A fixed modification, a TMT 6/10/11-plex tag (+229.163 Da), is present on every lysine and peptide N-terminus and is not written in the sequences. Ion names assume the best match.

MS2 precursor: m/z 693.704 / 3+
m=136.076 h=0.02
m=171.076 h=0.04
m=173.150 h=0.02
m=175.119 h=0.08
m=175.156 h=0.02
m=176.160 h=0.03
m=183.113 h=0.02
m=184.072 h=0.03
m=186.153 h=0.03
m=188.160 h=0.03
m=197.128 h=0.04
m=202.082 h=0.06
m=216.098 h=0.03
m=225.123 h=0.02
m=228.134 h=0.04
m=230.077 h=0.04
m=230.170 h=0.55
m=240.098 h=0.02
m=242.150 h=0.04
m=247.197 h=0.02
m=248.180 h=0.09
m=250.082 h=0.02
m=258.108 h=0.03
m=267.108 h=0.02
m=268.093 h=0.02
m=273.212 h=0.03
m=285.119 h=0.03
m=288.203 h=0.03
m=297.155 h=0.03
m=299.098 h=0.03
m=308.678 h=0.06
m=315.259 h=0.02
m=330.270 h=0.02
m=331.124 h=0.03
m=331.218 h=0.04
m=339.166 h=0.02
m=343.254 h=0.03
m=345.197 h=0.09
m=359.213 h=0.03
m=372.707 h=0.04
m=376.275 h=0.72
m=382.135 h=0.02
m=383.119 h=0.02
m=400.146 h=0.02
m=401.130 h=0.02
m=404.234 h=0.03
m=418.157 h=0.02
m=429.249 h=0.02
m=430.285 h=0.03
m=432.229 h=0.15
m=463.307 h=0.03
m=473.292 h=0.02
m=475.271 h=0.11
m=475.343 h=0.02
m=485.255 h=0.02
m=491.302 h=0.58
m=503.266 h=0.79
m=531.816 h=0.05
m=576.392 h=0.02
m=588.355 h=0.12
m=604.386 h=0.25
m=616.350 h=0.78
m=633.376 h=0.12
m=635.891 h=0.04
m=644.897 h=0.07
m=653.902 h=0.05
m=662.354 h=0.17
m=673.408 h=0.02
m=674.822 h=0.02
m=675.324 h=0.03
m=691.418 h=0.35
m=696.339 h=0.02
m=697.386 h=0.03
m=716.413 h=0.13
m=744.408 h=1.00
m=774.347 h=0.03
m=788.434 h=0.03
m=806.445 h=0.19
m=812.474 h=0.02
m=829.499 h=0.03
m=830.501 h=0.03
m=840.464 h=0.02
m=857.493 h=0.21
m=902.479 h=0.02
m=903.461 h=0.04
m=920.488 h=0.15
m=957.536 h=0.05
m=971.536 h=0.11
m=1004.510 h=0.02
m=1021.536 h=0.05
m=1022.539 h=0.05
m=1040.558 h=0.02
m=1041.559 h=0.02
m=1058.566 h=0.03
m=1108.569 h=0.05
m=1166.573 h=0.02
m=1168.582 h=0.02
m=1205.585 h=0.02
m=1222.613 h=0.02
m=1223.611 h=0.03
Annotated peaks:
376.275,y1+
491.302,y2+
604.386,y3+
691.418,y4+
806.445,y5+
920.488,y6+
1021.536,y7+
1108.569,y8+
1222.613,y9+
345.197,b1+
432.229,b2+
503.266,b3+
616.350,b4+
744.408,b5+
857.493,b6+
971.536,b7+
1058.566,b8+
473.292,y2-H2O+
673.408,y4-H2O+
788.434,y5-H2O+
902.479,y6-H2O+
903.461,y6-NH3+
1004.510,y7-NH3+
1205.585,y9-NH3+
485.255,b3-H2O+
840.464,b6-NH3+
1040.558,b8-H2O+
404.234,a2+
475.271,a3+
588.355,a4+
716.413,a5+
829.499,a6+
184.072,int NS-H2O
202.082,int NS
216.098,int TN
228.134,int LN
230.077,int ND
242.150,int LQ
331.124,int TND
418.157,int STND
230.170,tag ion
830.501,a6+ isotope
1022.539,y7+ isotope
1041.559,b8-H2O+ isotope
Leading candidate: DSALQLNSTNDSLDK
Estimated probability: 0.99
PTMs: only the fixed ones; Formula: C81[13C]8H149N21[15N]2O33; Monoisotopic mass: 2078.0897 Da; Matched intensity: 79%; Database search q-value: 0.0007; Measured neutral mass: 2078.090 Da; Order not shown by the fragments: none

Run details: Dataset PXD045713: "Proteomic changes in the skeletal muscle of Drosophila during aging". Sample from Drosophila melanogaster. Experimental condition: run type: fraction series; strain: w1118; material: thorax (skeletal muscle), male; mixed conditions: age 1 week and 8 weeks; fraction: 7. The sample was digested using trypsin. Acquired on Orbitrap Fusion with HCD.